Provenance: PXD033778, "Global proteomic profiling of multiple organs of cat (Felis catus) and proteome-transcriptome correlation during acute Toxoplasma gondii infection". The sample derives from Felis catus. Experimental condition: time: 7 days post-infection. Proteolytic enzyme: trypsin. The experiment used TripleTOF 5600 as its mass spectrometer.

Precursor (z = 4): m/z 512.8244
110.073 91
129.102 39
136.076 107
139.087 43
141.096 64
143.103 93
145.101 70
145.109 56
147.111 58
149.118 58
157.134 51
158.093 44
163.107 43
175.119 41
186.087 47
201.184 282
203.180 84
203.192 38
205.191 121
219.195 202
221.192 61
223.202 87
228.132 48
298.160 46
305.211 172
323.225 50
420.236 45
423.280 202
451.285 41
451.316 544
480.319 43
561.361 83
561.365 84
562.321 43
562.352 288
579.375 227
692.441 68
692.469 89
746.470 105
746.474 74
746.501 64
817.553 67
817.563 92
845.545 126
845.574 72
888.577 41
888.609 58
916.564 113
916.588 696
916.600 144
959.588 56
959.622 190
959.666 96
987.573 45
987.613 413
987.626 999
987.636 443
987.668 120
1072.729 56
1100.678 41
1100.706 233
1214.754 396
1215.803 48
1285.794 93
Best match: (+304.21)-RLTAVAAINAAIQK(+304.21) 99%
Chemical formula: C77[13C]14H162N26[15N]2O24
Bond coverage: 10 of 13
From protein: IQ motif containing GTPase activating protein 1 (IQGAP1, A0ABI7Y4J9)
Protein positions: 388-401
Species: Felis catus
Precursor neutral mass: 2047.268 Da
Order taken from the database: R1-A4
Marked peaks: 451.316 y1, 579.375 y2, 692.469 y3, 746.474 b4, 845.545 b5, 423.280 b5^2, 916.588 b6, 987.626 b7, 1100.706 b8, 1214.754 b9, 1285.794 b10, 561.365 y2-18, 562.352 y2-17, 746.470 y4-17, 817.553 a5, 158.093 internal-NA-28, 186.087 internal-NA, 305.211 whole tag